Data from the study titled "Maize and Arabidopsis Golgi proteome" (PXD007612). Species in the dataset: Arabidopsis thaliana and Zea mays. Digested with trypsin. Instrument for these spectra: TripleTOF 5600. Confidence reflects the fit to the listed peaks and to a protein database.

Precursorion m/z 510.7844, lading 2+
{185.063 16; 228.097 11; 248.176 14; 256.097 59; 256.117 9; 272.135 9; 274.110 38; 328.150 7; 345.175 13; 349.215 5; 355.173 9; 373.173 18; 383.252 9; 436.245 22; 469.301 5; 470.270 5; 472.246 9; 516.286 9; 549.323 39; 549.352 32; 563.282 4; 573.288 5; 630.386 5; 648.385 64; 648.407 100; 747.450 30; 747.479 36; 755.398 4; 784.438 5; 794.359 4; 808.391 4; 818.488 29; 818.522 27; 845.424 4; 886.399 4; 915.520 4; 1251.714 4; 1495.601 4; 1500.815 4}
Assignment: DSAVVLSTTK
P(correct): 99%
Other contenders: nothing close
Elemental formula: C43H77N11O17
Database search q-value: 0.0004
Precursor neutral mass: 1019.554 Da
Order not shown by the fragments: D1-S2, T8-K10
Peak annotations:
* 648.385 = y6
* 256.097 = b3-H2O
* 549.323 = y5
* 274.110 = b3
* 747.450 = y7
* 818.488 = y8
* 436.245 = y4
* 373.173 = b4
* 185.063 = b2-H2O
* 345.175 = a4
* 472.246 = b5
* 355.173 = b4-H2O
* 349.215 = y3
* 630.386 = y6-H2O
* 755.398 = b8-H2O